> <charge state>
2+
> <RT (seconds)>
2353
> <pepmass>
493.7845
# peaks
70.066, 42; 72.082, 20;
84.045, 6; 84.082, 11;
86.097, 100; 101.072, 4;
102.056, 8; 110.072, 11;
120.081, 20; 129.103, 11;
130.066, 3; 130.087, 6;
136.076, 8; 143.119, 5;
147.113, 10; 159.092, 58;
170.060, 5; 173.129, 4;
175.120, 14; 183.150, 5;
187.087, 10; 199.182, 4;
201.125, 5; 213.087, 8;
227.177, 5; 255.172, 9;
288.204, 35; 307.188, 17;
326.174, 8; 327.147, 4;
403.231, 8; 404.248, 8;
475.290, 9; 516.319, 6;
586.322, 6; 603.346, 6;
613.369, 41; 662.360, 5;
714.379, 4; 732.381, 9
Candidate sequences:
1) (+27.99)-LLEQAGSLK (prob. 85%)
Modifications: formylation on the N-terminus | Chemical formula: C43H75N11O15 | Mass error: +10.2 ppm | Matched intensity: 38% | Source protein: Lambda-crystallin homolog (CRYL1, Q9Y2S2) | Residues: 55-63 | Organism: Homo sapiens | Observed mass: 985.554 Da
Interpreted peaks:
86.097	L/I immonium
129.103	y1-H2O+
84.082	K-NH3 immonium
147.113	y1+
255.172	b2+
475.290	y5+
732.381	y7+
102.056	E immonium
404.248	y4+
603.346	y6+
586.322	y6-NH3+
84.045	E-H2O immonium
130.087	y1-NH3+
227.177	a2+
714.379	y7-H2O+
101.072	Q immonium

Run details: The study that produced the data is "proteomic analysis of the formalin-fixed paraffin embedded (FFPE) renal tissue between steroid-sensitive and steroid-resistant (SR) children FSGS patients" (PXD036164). Taxon: Homo sapiens. Protease used: trypsin. The spectra come from Q Exactive HF, and fragmentation was by HCD.